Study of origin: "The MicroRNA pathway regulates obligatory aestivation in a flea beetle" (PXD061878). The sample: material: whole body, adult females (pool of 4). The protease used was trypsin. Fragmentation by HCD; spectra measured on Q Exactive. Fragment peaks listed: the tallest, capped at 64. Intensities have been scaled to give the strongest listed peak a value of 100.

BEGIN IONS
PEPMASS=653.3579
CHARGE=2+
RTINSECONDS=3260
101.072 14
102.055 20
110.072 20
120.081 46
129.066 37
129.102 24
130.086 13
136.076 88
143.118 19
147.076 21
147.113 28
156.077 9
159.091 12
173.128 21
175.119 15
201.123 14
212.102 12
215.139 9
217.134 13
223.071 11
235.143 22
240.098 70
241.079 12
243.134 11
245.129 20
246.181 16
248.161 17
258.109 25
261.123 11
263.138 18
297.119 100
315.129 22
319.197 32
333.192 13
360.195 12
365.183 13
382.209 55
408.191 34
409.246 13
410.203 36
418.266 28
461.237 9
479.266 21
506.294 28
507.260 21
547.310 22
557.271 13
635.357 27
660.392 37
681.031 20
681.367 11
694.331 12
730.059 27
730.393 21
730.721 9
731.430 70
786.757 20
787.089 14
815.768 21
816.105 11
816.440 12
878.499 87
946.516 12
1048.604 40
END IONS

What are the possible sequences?
EQGLFALEVATK (prob. 99%)

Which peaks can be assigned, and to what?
{"101.072": "imm. Q", "102.055": "a1", "120.081": "imm. F", "129.102": "y1-H2O", "130.086": "y1-NH3", "147.113": "y1", "215.139": "internal LE-CO", "240.098": "b2-H2O", "241.079": "b2-NH3", "243.134": "internal LE", "248.161": "y2", "258.109": "b2", "297.119": "b3-H2O", "315.129": "b3", "319.197": "y3", "410.203": "b4-H2O", "418.266": "y4", "461.237": "internal FALE", "547.310": "y5", "557.271": "b5-H2O", "660.392": "y6", "731.430": "y7", "878.499": "y8", "1048.604": "y10"}

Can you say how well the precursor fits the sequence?
Calculation gives m/z 653.3561, hence an error of +2.8 ppm.

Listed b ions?
b2 and b3.